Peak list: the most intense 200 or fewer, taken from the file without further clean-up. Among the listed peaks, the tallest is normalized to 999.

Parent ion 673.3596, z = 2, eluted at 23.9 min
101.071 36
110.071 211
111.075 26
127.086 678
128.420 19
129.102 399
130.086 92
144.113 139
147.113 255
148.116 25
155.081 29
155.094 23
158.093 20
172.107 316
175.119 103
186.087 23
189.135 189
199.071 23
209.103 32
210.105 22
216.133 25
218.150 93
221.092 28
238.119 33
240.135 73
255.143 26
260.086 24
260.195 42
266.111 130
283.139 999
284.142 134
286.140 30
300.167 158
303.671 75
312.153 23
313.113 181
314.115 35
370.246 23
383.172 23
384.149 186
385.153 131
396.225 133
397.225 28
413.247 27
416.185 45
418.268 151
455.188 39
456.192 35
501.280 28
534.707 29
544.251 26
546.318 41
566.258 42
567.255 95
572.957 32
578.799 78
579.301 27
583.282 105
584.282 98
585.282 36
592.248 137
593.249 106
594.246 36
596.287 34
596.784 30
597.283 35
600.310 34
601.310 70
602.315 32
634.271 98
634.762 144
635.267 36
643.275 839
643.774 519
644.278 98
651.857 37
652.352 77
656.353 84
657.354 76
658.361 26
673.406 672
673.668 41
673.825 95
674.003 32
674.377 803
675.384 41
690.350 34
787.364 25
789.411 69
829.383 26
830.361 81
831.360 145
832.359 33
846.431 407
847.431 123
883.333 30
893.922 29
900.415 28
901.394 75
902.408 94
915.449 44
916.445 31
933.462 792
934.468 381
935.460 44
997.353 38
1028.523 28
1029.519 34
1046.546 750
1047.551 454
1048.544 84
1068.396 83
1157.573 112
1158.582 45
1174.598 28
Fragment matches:
- 101.071: immonium Q
- 129.102: y1-H2O
- 130.086: y1-NH3
- 144.113: a1
- 147.113: y1
- 148.116: y1 M+1
- 260.086: internal SGD
- 260.195: y2
- 283.139: b2-NH3
- 284.142: b2-NH3 M+1
- 300.167: b2
- 396.225: b3-NH3
- 397.225: b3-NH3 M+1
- 413.247: b3
- 418.268: y4
- 546.318: y5
- 578.799: y11-H2O^2
- 579.301: y11-H2O^2 M+1
- 600.310: b11^2
- 789.411: y7
- 846.431: y8
- 847.431: y8 M+1
- 915.449: y9-H2O
- 916.445: y9-H2O M+1
- 933.462: y9
- 934.468: y9 M+1
- 1028.523: y10-H2O
- 1029.519: y10-NH3
- 1046.546: y10
- 1047.551: y10 M+1
- 1157.573: y11-NH3
- 1158.582: y11-NH3 M+1
- 1174.598: y11
Proposed sequence: K[+43.0058]QLSGDQQASLK (very likely)
PTMs: carbamylation on K1
Calculated mass: 1344.6997 Da

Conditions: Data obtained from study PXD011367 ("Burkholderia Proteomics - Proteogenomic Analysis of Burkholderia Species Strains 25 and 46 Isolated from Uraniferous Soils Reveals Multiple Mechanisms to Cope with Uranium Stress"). The sample is from Burkholderia sp. H5.7(2011). Conditions of this sample: strain: SRS-46; genome: SAMN08567954; material: cells; treatment: uranyl nitrate; dose: 1000 µM uranium; time: 1 day; medium: 4 M medium with 0.04% yeast extract. enzyme=trypsin. Analysis was carried out on Q Exactive.